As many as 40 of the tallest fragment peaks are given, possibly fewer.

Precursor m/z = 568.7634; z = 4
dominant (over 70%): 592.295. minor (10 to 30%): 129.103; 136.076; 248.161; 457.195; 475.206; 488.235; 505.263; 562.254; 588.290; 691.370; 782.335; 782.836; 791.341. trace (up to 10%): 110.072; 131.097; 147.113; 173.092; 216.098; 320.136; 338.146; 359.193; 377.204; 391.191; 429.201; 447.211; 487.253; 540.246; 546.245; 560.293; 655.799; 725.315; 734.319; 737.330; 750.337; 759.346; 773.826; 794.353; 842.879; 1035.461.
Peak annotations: imm H at 110.072 | y1-H2O at 129.103 | imm Y at 136.076 | y1 at 147.113 | a2 at 173.092 | int SQ at 216.098 | y2 at 248.161 | b3-H2O at 320.136 | b3 at 338.146 | y3-H2O at 359.193 | y3 at 377.204 | b7-H2O(2+) at 391.191 | a4 at 447.211 | b4-H2O at 457.195 | b4 at 475.206 | y4-H2O at 487.253 | y4-NH3 at 488.235 | y4 at 505.263 | b9-H2O(2+) at 546.245 | a5 at 560.293 | y14(3+) at 562.254 | b5 at 588.290 | y5 at 592.295 | y11(2+) at 655.799 | y6 at 691.370 | b12-H2O(2+) at 725.315 | b12(2+) at 734.319 | y12(2+) at 737.330 | b13-NH3(2+) at 782.836 | b13(2+) at 791.341 | y13(2+) at 794.353 | y14(2+) at 842.879 | y9 at 1035.461
Peptide: EAHHLPNYM(ox)KDDNVSQETK [0.99]
Mods: oxidation on M9 | Theoretical neutral mass: 2271.0226 Da | Error: +0.8 ppm | Backbone bonds with an ion: 14 of 18 | Species: Arabidopsis thaliana

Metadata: The sample was sourced from Arabidopsis thaliana. The sample: material: aerial parts; treatment: wind 4 m/s for 5 min; genotype: MKK1-TurboID transgenic. The mass spectrometer was Orbitrap Fusion Lumos.